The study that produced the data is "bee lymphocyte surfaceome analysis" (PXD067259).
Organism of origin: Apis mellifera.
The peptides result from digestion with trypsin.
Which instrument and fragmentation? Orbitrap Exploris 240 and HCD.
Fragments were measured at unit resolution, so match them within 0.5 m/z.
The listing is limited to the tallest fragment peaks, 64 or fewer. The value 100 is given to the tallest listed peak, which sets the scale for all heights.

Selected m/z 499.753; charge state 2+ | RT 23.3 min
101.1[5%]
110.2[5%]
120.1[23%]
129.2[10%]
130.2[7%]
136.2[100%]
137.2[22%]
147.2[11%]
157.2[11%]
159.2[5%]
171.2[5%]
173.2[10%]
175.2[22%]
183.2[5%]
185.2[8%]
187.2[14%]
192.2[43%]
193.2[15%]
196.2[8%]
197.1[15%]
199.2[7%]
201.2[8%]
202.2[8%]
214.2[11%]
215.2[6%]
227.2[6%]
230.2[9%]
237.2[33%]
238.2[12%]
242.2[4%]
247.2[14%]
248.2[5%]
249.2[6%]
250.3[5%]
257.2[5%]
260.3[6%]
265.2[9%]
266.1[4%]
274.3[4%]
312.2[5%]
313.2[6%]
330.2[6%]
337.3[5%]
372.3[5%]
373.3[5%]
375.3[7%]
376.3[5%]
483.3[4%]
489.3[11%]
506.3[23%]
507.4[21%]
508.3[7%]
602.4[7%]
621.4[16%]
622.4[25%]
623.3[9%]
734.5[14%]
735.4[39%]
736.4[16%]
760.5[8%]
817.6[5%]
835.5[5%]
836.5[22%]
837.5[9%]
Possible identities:
- YTLDMTVR [confident, 99%]
PTMs: none
Calculated mass: 997.4903 Da
Intensity explained: 23%
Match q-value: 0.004
Taxon: Apis mellifera
Order not fixed by the main ion series: none
Peak identities:
| m/z | ion |
|---|---|
| 157.2 | y(1)-H2O |
| 175.2 | y(1) |
| 237.2 | a(2) |
| 247.2 | b(2)-H2O |
| 257.2 | y(2)-NH3 |
| 265.2 | b(2) |
| 274.3 | y(2) |
| 375.3 | y(3) |
| 489.3 | y(4)-NH3 |
| 506.3 | y(4) |
| 621.4 | y(5) |
| 734.5 | y(6) |
| 817.6 | y(7)-H2O |
| 835.5 | y(7) |